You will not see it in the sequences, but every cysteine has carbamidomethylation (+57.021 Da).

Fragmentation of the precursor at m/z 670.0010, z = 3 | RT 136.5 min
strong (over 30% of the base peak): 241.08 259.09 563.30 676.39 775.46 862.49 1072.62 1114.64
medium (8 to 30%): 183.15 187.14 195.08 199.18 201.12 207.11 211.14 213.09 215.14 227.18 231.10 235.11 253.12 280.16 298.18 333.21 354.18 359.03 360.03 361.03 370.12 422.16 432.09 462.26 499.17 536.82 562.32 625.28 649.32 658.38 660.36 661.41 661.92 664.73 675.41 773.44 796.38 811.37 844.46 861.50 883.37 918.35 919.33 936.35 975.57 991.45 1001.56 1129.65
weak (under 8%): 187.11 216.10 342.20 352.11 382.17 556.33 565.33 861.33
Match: EEEEFNTGPLSVLTQ(deam)SVK (confident, 99%)
PTMs: deamidation on Q15 | Elemental formula: C87H138N20O34 | Monoisotopic mass: 2006.9684 Da | Mass error: +6.3 ppm | Organism: Homo sapiens
Interpreted peaks:
ion	m/z
PL-CO internal	183.15
SV internal	187.11
LT-CO internal	187.14
LS internal	201.12
PL internal	211.14
LT internal	215.14
NT internal	216.10
a2	231.10
b2-H2O	241.08
b2	259.09
PLS-H2O internal	280.16
PLS internal	298.18
y3	333.21
b3-H2O	370.12
y4	462.26
b4-H2O	499.17
y10(2+)	536.82
y11-H2O(2+)	556.33
y5	563.30
y11(2+)	565.33
y6-H2O	658.38
y6	676.39
y7	775.46
b7-H2O	861.33
y8	862.49
b8-H2O	918.35
b8-NH3	919.33
y9	975.57
y10	1072.62
y11	1129.65

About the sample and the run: The sample was obtained from Homo sapiens. The peptides come from proteins digested with trypsin. Fragmentation = HCD.